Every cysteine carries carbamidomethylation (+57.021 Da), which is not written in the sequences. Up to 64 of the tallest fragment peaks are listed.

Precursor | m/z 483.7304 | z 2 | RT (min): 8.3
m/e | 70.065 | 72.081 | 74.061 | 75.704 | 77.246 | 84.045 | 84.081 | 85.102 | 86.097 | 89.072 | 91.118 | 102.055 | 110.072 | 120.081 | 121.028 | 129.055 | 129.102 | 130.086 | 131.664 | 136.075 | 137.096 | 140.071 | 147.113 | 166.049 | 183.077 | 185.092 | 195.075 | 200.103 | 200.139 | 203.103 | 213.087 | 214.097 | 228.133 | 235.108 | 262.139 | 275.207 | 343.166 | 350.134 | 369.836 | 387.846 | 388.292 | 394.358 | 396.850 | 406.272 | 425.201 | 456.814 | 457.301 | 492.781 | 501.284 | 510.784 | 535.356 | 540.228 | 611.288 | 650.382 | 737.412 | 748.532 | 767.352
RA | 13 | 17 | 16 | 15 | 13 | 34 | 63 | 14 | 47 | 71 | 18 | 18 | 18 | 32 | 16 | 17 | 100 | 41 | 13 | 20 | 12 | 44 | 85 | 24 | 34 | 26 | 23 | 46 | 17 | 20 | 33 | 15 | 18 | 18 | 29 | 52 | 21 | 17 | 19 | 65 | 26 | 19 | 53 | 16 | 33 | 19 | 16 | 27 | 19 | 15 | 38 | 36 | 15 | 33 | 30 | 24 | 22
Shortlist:
- AQNIDYDK (99%)
Formula: C41H63N11O16
Monoisotopic mass: 965.4454 Da
Mass error: +0.8 ppm
Explained intensity: 36%
Bonds covered: 5 of 7
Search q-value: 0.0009
From protein: Tryptophan--tRNA ligase, cytoplasmic (WRS1, Q12109)
Taxon: Saccharomyces cerevisiae
Order not fixed by the main ion series: A1-Q2, N3-I4
Fragment assignments:
ion	m/z
y1-H2O	129.10
y1	147.11
immonium K-NH3	84.08
immonium L/I	86.10
b2	200.10
y1-NH3	130.09
y4	540.23
immonium Q-NH3	84.05
b2-NH3	183.08
y3	425.20
y2	262.14
y6	767.35
immonium Y	136.08

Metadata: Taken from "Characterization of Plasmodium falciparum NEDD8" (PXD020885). Organism of origin: Saccharomyces cerevisiae. Experimental condition: strain: BY4741; material: anti-HA immunoprecipitate of cell lysate; genotype: wild type; treatment: anti-HA immunoprecipitation; medium: YPD; extract: in-gel tryptic digest. enzyme=trypsin. The fragmentation method was HCD, and the measurements were made on Q Exactive HF.